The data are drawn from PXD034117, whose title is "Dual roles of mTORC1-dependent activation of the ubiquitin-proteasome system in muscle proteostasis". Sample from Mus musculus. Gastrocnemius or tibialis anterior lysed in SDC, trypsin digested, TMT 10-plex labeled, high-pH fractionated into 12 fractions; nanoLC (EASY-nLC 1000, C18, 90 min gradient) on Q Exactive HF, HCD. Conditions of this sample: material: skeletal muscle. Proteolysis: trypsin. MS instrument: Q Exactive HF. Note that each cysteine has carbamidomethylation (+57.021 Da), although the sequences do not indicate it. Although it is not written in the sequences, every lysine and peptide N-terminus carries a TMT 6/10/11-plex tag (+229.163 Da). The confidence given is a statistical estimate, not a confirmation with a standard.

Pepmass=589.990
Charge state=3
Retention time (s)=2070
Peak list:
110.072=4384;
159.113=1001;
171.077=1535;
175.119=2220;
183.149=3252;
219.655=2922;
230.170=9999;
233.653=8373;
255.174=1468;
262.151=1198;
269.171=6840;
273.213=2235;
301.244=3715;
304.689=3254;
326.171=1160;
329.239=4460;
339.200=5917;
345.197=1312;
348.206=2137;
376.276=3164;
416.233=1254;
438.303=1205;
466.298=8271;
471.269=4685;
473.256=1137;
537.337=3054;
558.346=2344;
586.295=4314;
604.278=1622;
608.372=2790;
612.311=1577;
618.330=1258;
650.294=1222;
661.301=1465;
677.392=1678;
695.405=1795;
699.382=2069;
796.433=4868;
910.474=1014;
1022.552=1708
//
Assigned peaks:
175.119,y1
650.294,y5
329.239,b1
466.298,b2
233.653,b2++
537.337,b3
269.171,b3++
608.372,b4
304.689,b4++
695.405,b5
348.206,b5++
471.269,y4-CH4SO
586.295,y5-CH4SO
699.382,y6-CH4SO
796.433,y7-CH4SO
910.474,y8-CH4SO
677.392,b5-H2O
339.200,b5-H2O++
301.244,a1
438.303,a2
326.171,int(PID)
110.072,H immonium
230.170,tag ion
Putative peptide: VHAASVNPIDVNM[Oxidation]R (probable, 90%)
Formula: C72[13C]4H127N22[15N]O23S
Intensity explained: 75%
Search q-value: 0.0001
Source protein: NAD(P)H oxidoreductase RTN4IP1, mitochondrial (Rtn4ip1, Q924D0)
Protein positions: 78-91
Taxon: Mus musculus
Neutral mass: 1766.948 Da
Order not fixed by the main ion series: V6-I9, D10-M13